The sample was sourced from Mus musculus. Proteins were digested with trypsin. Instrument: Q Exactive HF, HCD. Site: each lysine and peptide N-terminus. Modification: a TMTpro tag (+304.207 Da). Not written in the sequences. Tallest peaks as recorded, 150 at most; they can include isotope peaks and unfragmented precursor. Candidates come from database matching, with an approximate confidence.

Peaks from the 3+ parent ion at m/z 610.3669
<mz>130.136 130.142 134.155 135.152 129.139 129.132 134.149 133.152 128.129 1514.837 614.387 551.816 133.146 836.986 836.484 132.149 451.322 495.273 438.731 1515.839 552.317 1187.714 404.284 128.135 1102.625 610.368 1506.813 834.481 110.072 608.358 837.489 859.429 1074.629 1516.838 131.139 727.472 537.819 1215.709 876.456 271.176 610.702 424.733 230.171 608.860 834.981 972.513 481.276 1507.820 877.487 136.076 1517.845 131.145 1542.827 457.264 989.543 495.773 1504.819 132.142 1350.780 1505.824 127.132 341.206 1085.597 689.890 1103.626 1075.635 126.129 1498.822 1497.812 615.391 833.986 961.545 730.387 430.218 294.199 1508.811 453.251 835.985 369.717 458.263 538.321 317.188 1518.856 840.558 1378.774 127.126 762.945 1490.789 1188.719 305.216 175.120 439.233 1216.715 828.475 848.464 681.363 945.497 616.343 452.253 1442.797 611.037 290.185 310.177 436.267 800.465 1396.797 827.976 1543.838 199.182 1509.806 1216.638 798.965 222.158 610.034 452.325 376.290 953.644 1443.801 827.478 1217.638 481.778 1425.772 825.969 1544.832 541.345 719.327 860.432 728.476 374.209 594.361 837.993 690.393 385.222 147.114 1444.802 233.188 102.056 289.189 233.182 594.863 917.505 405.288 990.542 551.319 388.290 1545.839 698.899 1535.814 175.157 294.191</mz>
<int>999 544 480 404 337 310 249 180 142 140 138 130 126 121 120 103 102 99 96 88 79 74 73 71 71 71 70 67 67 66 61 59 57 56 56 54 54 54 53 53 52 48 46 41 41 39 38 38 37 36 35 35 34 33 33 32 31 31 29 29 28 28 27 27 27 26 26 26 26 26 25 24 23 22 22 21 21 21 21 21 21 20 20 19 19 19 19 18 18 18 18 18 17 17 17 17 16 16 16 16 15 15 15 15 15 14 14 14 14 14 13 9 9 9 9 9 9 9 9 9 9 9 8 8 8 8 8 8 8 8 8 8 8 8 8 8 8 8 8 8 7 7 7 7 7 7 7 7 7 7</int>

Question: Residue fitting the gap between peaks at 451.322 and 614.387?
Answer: Spacing 163.065 -> tyrosine (Y), residue mass 163.063.

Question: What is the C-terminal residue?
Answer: Lysine, i.e. K.

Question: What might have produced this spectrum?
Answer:
- GRDNELLIYK (prob. 99%)

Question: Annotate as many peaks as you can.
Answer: 102.06 imm. E, 126.13 reporter, 127.13 reporter, 127.13 reporter, 128.13 reporter, 128.14 reporter, 129.13 reporter, 129.14 reporter, 130.14 reporter, 130.14 reporter, 131.14 reporter, 131.15 reporter, 132.14 reporter, 132.15 reporter, 133.15 reporter, 133.15 reporter, 134.15 reporter, 134.16 reporter, 135.15 reporter, 136.08 imm. Y, 305.22 cleaved tag, 317.19 b3++, 374.21 b4++, 430.22 b5-NH3++, 438.73 b5++, 439.23 b5++ iso1, 451.32 y1, 452.33 y1 iso1, 495.27 b6++, 495.77 b6++ iso1, 551.82 b7++, 552.32 b7++ iso1, 608.36 b8++, 608.86 b8++ iso1, 610.37 p+++, 610.70 p+++ iso1, 611.04 p+++ iso2, 614.39 y2, 615.39 y2 iso1, 616.34 b3-NH3, 689.89 b9++, 690.39 b9++ iso1, 727.47 y3, 728.48 y3 iso1, 730.39 b4-NH3, 840.56 y4, 848.46 a5, 859.43 b5-NH3, 860.43 b5-NH3 iso1, 876.46 b5, 953.64 y5, 961.55 a6, 972.51 b6-NH3, 989.54 b6, 990.54 b6 iso1, 1074.63 a7, 1075.64 a7 iso1, 1085.60 b7-NH3, 1102.63 b7, 1103.63 b7 iso1, 1187.71 a8, 1188.72 a8 iso1, 1215.71 b8, 1216.72 b8 iso1, 1350.78 a9, 1378.77 b9

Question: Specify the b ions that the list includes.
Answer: b3, b4, b5, b6, b7, b8 and b9.

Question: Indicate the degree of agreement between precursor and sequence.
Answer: Error in ppm: +4.6 (calculated m/z 610.3641).

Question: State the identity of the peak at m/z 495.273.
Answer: mz=495.273; ion=b6++; description=the first 6 residues (GRDNEL), charge 2+